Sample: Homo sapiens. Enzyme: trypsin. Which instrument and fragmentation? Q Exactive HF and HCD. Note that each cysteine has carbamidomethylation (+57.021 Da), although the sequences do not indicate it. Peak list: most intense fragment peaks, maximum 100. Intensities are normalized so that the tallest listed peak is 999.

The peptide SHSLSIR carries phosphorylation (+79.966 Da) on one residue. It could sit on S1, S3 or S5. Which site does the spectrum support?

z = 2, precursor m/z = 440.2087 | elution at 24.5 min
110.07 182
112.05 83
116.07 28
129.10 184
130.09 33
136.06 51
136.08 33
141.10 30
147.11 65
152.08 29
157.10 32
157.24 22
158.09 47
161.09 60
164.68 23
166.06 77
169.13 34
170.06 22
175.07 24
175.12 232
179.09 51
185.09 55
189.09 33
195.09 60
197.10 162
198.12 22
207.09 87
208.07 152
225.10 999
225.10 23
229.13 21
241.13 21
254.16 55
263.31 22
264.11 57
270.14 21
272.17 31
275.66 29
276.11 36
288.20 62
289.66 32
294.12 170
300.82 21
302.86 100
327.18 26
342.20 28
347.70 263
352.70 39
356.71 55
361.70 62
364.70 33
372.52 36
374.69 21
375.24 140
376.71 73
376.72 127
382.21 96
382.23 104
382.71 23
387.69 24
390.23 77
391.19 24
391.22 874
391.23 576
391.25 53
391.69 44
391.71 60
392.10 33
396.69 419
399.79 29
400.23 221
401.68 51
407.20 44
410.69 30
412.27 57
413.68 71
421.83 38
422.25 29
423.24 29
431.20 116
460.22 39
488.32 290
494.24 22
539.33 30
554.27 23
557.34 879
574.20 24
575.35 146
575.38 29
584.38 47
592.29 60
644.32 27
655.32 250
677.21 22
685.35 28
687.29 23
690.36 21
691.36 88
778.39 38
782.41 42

Result: site S3, SHS[Phospho]LSIR. What is seen for b2 at 225.10, y6++ at 396.69 and y5 at 655.32 fits S3 and does not fit S1. S3 fits y3 at 375.24, b3 at 392.10 and y4 at 488.32; the alternative, S5, fails to.

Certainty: confident, 99%
Marked peaks: 175.12 -> y1; 288.20 -> y2; 375.24 -> y3; 488.32 -> y4; 655.32 -> y5; 396.69 -> y6++; 225.10 -> b2; 392.10 -> b3; 158.09 -> y1-NH3; 557.34 -> y5-H3PO4; 347.70 -> y6-H3PO4++; 387.69 -> y6-H2O++; 207.09 -> b2-H2O; 294.12 -> b3-H3PO4; 407.20 -> b4-H3PO4; 494.24 -> b5-H3PO4; 574.20 -> b5-H2O; 687.29 -> b6-H2O; 197.10 -> a2; 391.22 -> prec-H3PO4++; 431.20 -> prec-H2O++; 110.07 -> immonium H